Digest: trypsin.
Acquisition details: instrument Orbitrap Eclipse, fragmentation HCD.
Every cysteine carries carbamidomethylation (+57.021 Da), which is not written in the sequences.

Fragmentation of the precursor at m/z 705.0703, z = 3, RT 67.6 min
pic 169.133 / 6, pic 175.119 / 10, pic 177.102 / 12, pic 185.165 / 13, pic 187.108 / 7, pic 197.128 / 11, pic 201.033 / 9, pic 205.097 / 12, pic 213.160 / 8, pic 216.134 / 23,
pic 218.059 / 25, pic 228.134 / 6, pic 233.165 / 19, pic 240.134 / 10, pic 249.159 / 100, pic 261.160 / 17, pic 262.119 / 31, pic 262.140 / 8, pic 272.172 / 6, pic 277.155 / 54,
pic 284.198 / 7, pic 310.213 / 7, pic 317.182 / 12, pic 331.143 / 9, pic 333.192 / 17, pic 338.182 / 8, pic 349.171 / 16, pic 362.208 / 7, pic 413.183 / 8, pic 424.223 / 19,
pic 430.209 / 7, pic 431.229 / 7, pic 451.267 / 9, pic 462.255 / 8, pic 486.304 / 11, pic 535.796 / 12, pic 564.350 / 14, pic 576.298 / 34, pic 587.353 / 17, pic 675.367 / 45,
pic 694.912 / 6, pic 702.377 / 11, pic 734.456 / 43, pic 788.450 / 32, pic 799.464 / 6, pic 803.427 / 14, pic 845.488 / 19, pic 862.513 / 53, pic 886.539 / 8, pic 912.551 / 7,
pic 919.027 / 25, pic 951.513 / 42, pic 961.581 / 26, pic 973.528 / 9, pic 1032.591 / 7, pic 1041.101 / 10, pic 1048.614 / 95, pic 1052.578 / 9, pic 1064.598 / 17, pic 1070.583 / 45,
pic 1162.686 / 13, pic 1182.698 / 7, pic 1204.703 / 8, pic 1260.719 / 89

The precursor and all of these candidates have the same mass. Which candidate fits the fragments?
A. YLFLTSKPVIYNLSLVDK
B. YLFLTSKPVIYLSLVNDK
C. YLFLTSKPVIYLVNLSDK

Choice C, YLFLTSKPVIYLVNLSDK. The b and y ions that match come to 11 for A, 13 for B and 15 for C.

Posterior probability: 99%
Fragment matches: 262.140 = y2, 349.171 = y3, 462.255 = y4, 576.298 = y5, 675.367 = y6, 788.450 = y7, 951.513 = y8, 1064.598 = y9, 1260.719 = y11, 694.912 = y12(2+), 845.488 = y15(2+), 919.027 = y16(2+), 277.155 = b2, 424.223 = b3, 1162.686 = b10, 249.159 = a2, 169.133 = int PV-CO, 185.165 = int VI-CO, 197.128 = int PV, 213.160 = int VI, 216.134 = int SK, 228.134 = int NL, 233.165 = int LF-CO, 261.160 = int LF, 310.213 = int PVI, 317.182 = int TSK, 362.208 = int FLT
Likely interfering peptide: GFGVSVQGIIIYR, charge 2, m/z 704.90; its peaks: 175.119 = y1, 205.097 = b2, 262.119 = b3, 338.182 = y2, 451.267 = y3, 564.350 = y4, 734.456 = y6, 862.513 = y7, 961.581 = y8, 1048.614 = y9, 1204.703 = y11